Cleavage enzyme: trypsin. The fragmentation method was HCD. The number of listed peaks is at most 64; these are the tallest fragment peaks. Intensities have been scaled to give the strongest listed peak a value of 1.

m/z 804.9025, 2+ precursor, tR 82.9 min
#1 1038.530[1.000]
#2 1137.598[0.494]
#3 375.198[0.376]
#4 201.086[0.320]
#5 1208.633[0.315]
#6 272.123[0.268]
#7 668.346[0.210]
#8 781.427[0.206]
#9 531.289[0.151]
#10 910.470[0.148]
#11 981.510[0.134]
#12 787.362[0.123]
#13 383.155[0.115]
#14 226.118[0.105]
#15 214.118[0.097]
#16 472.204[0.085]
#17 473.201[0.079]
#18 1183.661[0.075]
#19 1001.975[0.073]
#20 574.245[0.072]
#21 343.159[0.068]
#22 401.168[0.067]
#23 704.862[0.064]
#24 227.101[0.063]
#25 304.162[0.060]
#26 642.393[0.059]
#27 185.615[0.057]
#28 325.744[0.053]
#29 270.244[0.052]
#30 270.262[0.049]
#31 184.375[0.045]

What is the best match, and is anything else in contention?
EAAEAVGAELHQVER, probability 0.99

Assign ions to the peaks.
y9 1038.530, y10 1137.598, b2 201.086, y11 1208.633, b3 272.123, y5 668.346, y6 781.427, y4 531.289, y7 910.470, y8 981.510, b4-H2O 383.155, b5 472.204, internal-AAEA 343.159, b4 401.168, y13(2+) 704.862, y2 304.162

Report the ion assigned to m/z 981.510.
m/z 981.510 is y8: the last 8 residues (AELHQVER), charge 1+.